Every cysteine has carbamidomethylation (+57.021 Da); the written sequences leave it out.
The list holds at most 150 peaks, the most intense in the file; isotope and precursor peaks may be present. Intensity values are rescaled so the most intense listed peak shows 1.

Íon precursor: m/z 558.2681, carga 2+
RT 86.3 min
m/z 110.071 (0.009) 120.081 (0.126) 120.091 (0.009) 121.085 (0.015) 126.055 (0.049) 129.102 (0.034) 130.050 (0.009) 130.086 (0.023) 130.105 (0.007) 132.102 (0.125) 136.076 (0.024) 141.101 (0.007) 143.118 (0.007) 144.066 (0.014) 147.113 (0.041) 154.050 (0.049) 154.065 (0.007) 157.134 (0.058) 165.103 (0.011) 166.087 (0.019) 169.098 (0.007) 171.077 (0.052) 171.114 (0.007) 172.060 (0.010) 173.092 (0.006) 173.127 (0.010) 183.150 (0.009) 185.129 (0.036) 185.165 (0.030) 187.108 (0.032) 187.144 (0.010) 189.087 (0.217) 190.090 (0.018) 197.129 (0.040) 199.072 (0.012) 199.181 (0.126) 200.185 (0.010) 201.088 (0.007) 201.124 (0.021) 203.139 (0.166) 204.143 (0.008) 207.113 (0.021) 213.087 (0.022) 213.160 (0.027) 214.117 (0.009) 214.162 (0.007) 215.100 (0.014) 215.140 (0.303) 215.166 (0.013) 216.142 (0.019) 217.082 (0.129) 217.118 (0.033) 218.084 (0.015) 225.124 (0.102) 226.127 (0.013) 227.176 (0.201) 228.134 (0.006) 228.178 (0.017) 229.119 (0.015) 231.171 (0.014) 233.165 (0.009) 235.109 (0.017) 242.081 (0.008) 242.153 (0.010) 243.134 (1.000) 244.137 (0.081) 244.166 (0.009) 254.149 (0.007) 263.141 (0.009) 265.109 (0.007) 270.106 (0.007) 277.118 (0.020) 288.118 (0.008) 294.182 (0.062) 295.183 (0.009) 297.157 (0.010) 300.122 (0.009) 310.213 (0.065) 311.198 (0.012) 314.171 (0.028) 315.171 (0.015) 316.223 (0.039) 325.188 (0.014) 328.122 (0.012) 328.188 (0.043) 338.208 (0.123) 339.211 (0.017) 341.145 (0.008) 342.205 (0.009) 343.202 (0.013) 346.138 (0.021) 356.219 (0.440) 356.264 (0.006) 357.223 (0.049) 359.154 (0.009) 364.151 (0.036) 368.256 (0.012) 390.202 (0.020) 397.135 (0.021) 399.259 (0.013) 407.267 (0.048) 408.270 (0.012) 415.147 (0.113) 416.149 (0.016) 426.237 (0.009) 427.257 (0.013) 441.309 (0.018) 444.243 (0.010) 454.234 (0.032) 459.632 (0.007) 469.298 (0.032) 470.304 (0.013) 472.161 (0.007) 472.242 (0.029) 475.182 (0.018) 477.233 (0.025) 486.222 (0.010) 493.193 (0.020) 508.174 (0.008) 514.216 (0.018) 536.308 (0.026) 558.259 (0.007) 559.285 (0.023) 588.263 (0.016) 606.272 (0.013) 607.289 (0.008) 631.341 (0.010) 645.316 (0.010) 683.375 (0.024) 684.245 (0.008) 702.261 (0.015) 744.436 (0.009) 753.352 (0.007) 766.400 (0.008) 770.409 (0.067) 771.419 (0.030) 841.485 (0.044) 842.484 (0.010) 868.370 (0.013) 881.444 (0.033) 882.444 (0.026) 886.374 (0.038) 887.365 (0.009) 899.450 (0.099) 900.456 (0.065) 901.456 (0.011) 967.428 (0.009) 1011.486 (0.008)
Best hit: SEESFELFK
Reliability: 99%
Modified residues: none; Calculated mass: 1114.5183 Da; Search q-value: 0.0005; Taxon: Danio rerio; Observed mass: 1114.522 Da
Peak annotations: {"120.081": "F immonium", "121.085": "F immonium isotope", "129.102": "y1-H2O", "130.086": "y1-NH3", "130.105": "y1-H2O isotope", "147.113": "y1", "189.087": "a2", "190.090": "a2 isotope", "199.072": "b2-H2O", "217.082": "b2", "218.084": "b2 isotope", "294.182": "y2", "295.183": "y2 isotope", "346.138": "internal ESF-H2O", "364.151": "internal ESF", "390.202": "internal FEL", "407.267": "y3", "408.270": "y3 isotope", "415.147": "b4-H2O", "416.149": "b4-H2O isotope", "477.233": "internal SFEL", "493.193": "internal EESF", "536.308": "y4", "683.375": "y5", "770.409": "y6", "771.419": "y6 isotope", "881.444": "y7-H2O", "882.444": "y7-H2O isotope", "899.450": "y7", "900.456": "y7 isotope", "901.456": "y7 2nd isotope"}

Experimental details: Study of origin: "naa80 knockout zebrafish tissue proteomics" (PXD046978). The sample is from Danio rerio. For digestion, trypsin was used. Instrument = Orbitrap Exploris 480; fragmentation = HCD.